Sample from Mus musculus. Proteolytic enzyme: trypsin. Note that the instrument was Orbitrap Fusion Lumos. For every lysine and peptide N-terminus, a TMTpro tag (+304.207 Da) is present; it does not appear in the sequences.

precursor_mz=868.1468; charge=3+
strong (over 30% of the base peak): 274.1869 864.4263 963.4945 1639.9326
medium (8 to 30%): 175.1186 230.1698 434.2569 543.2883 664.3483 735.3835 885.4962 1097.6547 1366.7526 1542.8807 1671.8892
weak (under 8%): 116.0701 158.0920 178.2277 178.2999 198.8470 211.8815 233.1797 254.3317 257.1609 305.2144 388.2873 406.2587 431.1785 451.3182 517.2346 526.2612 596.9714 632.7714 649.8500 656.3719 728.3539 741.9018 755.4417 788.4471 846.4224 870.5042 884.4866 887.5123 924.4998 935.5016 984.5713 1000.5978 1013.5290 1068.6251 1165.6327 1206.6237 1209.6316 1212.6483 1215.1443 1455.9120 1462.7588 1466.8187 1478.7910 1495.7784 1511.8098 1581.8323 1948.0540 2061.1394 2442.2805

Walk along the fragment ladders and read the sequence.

A neutral mass of 2601.419 Da follows from the precursor at m/z 868.1468 with charge 3+.

The y ladder begins at 19.018 (water plus a proton) and is read from the C-terminus:
y1 175.1186: +156.1008 = R
y2 274.1869: +99.0683 = V
y? 543.2883: +269.1014 = residues not identified by this step
y? 656.3719: +113.0836 = L/I
y? 755.4417: +99.0698 = V
y? 884.4866: +129.0449 = E
y? 1013.5290: +129.0424 = E
y? 1542.8807: +529.3517 = perhaps K(+304.21) + P (order unknown)
y? 1639.9326: +97.0519 = P
Subtract the last y ion from the whole peptide (MH+): 962.49 = residues not identified by this step

Starting from a proton (1.007), the b series reads from the N-terminus:
b1 434.2569: +433.2496 = E with the terminal +304.21
b3 664.3483: +230.0914 = perhaps E + T, or M + V (order unknown)
b4 735.3835: +71.0352 = A
b5 864.4263: +129.0428 = E
b6 963.4945: +99.0682 = V

Combined: E[230.0914]AEVP[529.3517]EEVL[269.1014]VR. These steps give only the mass of each gap. Leu and Ile weigh the same, so both are written L.

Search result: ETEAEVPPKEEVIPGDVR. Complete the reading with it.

TE weighs 230.090, for the gap of 230.0914.
PK[+304.2071] weighs 529.355, for the gap of 529.3517.
PGD weighs 269.101, for the gap of 269.1014.
Its calculated mass is 2601.415 Da, and the precursor gives 2601.419.

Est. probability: 99%
Fragment ions: {"158.0920": "y1-NH3", "175.1186": "y1", "257.1609": "y2-NH3", "274.1869": "y2", "305.2144": "whole tag", "406.2587": "a1", "431.1785": "TEAE internal", "434.2569": "b1", "526.2612": "y5-NH3", "543.2883": "y5", "656.3719": "y6", "664.3483": "b3", "735.3835": "b4", "755.4417": "y7", "788.4471": "PKEE internal", "846.4224": "b5-H2O", "864.4263": "b5", "884.4866": "y8", "885.4962": "PPKEE internal", "887.5123": "PKEEV internal", "924.4998": "b11++", "935.5016": "a6", "963.4945": "b6", "984.5713": "PPKEEV internal", "1000.5978": "PKEEVI internal", "1013.5290": "y9", "1542.8807": "y11", "1639.9326": "y12"}